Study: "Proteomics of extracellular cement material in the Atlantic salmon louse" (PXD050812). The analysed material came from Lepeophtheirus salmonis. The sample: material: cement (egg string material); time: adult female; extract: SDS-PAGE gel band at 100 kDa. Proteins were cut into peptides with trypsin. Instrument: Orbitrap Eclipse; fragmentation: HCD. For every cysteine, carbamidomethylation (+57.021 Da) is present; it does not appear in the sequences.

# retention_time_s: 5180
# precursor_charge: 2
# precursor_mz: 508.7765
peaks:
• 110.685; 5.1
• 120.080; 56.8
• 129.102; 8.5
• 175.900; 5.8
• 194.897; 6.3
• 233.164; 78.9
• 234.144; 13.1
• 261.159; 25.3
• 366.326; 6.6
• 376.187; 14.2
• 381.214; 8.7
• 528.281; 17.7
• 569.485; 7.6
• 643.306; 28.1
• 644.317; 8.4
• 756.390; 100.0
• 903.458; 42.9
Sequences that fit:
* LFLDFFSK | 99%
Elemental formula: C52H73N9O12 | Monoisotopic mass: 1015.5379 Da | Intensity explained: 91% | Backbone bonds with an ion: 6 of 7 | Neutral mass: 1015.538 Da | Stretches of unproven order: S7-K8
Peak assignments: 120.080 F immonium, 129.102 y1-H2O, 233.164 a2, 234.144 y2, 261.159 b2, 376.187 internal FLD, 381.214 y3, 528.281 y4, 643.306 y5, 756.390 y6, 903.458 y7